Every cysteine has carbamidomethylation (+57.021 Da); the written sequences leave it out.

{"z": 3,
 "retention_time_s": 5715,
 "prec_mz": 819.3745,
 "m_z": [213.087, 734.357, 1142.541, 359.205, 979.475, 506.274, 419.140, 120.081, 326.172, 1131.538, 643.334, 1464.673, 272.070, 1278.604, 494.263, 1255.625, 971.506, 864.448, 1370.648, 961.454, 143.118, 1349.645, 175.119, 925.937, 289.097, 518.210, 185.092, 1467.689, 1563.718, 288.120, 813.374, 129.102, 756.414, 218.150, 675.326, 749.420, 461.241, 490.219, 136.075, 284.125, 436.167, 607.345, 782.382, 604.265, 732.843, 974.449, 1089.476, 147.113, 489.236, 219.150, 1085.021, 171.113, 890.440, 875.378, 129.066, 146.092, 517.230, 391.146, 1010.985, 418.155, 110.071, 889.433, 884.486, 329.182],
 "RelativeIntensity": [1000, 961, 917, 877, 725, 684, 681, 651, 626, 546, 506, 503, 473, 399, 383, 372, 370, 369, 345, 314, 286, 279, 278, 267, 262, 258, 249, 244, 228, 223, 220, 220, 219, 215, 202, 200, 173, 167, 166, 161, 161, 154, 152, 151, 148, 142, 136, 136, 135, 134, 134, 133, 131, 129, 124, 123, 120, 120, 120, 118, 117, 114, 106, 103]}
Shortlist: {"QCFVASEAVDAFCSQLHFPSR": "almost certain"}
Mods: only the fixed ones | Formula: C107H158N30O33S2 | Calculated monoisotopic mass: 2455.1049 Da | Error: -1.3 ppm | Matched intensity: 55% | Bond coverage: 16 of 20 | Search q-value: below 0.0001 | Protein: DEP domain-containing protein (TGME49_277790, S8G1F7) | Protein positions: 631-651 | Order taken from the database: Q1-C2, S6-A8, P19-S20
Peak identities: 359.205 -> y3, 506.274 -> y4, 419.140 -> b3-NH3, 120.081 -> Imm-F, 1131.538 -> y9, 643.334 -> y5, 1464.673 -> y12, 272.070 -> b2-NH3, 1278.604 -> y10, 971.506 -> y8, 961.454 -> y17^2, 143.118 -> internal VA-CO, 1349.645 -> y11, 175.119 -> y1, 925.937 -> y16^2, 289.097 -> b2, 518.210 -> b4-NH3, 185.092 -> internal PS, 1563.718 -> y13, 288.120 -> internal ASE, 813.374 -> parent-H2O^3, 756.414 -> y6, 675.326 -> y11^2, 436.167 -> b3, 782.382 -> y13^2, 732.843 -> y12^2, 974.449 -> b9-H2O, 1089.476 -> b10-H2O, 171.113 -> internal VA, 875.378 -> b8-H2O, 517.230 -> b4-H2O, 1010.985 -> y18^2, 418.155 -> b3-H2O, 110.071 -> Imm-H, 884.486 -> y7, 329.182 -> internal SQL

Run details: The sample under study is from Toxoplasma gondii ME49. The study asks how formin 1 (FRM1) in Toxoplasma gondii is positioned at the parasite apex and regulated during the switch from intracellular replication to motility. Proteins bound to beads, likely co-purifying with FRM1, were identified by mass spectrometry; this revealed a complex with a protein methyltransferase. The sample: strain: ME49; extract: in-gel tryptic digest. The enzyme used for digestion was trypsin. Tandem mass spectra were obtained on Orbitrap Eclipse.